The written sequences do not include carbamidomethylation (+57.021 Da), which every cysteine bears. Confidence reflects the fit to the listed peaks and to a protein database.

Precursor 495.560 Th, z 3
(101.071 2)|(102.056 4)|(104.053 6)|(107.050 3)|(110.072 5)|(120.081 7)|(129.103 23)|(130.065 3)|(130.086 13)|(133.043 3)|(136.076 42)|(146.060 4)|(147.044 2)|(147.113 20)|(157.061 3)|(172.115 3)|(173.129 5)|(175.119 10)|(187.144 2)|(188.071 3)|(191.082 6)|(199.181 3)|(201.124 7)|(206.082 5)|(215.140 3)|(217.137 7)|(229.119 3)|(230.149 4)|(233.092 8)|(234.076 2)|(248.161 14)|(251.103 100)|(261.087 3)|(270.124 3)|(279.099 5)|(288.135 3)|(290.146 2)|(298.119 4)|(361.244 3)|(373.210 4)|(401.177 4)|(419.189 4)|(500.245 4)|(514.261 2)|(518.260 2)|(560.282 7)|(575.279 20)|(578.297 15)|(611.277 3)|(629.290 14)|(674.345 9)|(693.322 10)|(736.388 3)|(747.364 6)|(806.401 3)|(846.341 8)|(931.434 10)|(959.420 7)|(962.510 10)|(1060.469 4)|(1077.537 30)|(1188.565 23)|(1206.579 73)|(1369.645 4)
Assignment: DYEDRLN(deam)GCLTK [secure]
Calculated mass: 1483.6613 Da; Matched intensity: 69%; Cleavages seen: 10 of 11; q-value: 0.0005; Protein match: 60S acidic ribosomal protein P0 (Tb11.46.0001, Q386V3); Position in protein: 10-21; Protein's organism: Trypanosoma brucei
Assignments: 147.11 y1 | 248.16 y2 | 361.24 y3 | 578.30 y5 | 693.32 y6 | 806.40 y7 | 962.51 y8 | 1077.54 y9 | 1206.58 y10 | 1369.65 y11 | 279.10 b2 | 129.10 y1-H2O | 130.09 y1-NH3 | 230.15 y2-H2O | 560.28 y5-H2O | 1188.57 y10-H2O | 261.09 b2-H2O | 251.10 a2 | 187.14 internal-LT-CO | 201.12 internal-LN(deam)-CO | 215.14 internal-LT | 229.12 internal-LN(deam) | 401.18 internal-EDR | 500.25 internal-DRLN(deam) | 514.26 internal-EDRL | 102.06 immonium E | 133.04 immonium C(cam) | 136.08 immonium Y

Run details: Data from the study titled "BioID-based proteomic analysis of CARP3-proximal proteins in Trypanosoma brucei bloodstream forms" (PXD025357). The specimen is from Trypanosoma brucei. Experimental condition: material: cells; time: bloodstream form. enzyme=trypsin. For these measurements the instrument was Q Exactive. Fragment peaks have been charge-reduced to 1+ wherever their charge could be determined.